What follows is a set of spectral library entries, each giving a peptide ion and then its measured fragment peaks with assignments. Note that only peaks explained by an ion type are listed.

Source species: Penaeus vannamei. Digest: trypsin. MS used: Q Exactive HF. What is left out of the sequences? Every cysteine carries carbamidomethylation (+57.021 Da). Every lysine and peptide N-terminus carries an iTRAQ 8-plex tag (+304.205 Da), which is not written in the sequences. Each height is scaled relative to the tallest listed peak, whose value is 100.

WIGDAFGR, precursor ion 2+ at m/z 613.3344
112.086[8] = imm. R-NH3
158.093[14] = y1-NH3
159.091[32] = imm. W
175.119[34] = y1
215.113[15] = y2-NH3
232.137[7] = y2
305.209[19] = cleaved tag
362.182[10] = y3-NH3
379.204[6] = y3
450.245[100] = y4
463.295[18] = a1
491.289[38] = b1
565.264[6] = y5
604.378[9] = b2
622.295[36] = y6
735.377[55] = y7
776.421[21] = b4
847.457[10] = b5
Confidence in the match: near certain

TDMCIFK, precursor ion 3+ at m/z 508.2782
104.053[23] = imm. M
133.043[41] = imm. C(cam)
299.694[10] = y2 2+
305.209[28] = cleaved tag
406.257[9] = b1
451.315[100] = y1
521.284[85] = b2
598.386[64] = y2
624.327[7] = a3
652.325[38] = b3
711.472[10] = y3
784.362[14] = a4
812.356[35] = b4
Confidence in the match: near certain

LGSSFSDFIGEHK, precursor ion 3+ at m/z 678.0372
102.055[9] = imm. E
110.072[100] = imm. H
171.113[8] = IG internal
294.691[59] = y2 2+
350.208[8] = y3-H2O 2+
387.723[28] = y4 2+
418.294[55] = b1
444.266[16] = y5 2+
451.325[89] = y1
475.317[20] = b2
517.805[13] = y6 2+
562.348[15] = b3
588.378[39] = y2
631.376[11] = b4-H2O
649.384[23] = b4
717.422[9] = y3
774.441[54] = y4
796.453[12] = b5
887.529[13] = y5
998.508[67] = b7
1145.573[29] = b8
Confidence in the match: near certain

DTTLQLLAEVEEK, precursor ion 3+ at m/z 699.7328
101.071[13] = imm. Q
102.055[7] = imm. E
305.210[16] = cleaved tag
314.169[6] = LAE internal
420.237[23] = b1
451.316[82] = y1
562.350[8] = y2-H2O
580.358[34] = y2
604.328[20] = b3-H2O
622.334[32] = b3
691.389[15] = y3-H2O
709.401[45] = y3
735.420[25] = b4
808.471[27] = y4
863.476[100] = b5
937.512[16] = y5
976.559[63] = b6
1008.549[20] = y6
1089.642[13] = b7
Confidence in the match: near certain

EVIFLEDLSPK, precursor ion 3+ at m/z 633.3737
102.055[9] = imm. E
201.123[11] = LS internal
215.139[5] = LE-CO internal
227.065[4] = ED-H2O internal
229.117[5] = DL internal
233.164[11] = IF-CO internal
243.134[10] = LE internal
245.077[7] = ED internal
261.159[14] = IF internal
274.688[54] = y2 2+
305.210[14] = cleaved tag
316.148[5] = DLS internal
318.201[5] = y3 2+
358.160[16] = LED internal
434.253[36] = b1
451.316[65] = y1
505.227[10] = FLED internal
505.323[8] = a2
533.322[55] = b2
548.369[100] = y2
618.410[7] = a3
635.401[24] = y3
646.406[81] = b3
748.479[4] = y4
765.481[6] = a4
793.473[63] = b4
863.509[5] = y5
906.558[16] = b5
1035.607[8] = b6
1150.628[35] = b7
Confidence in the match: near certain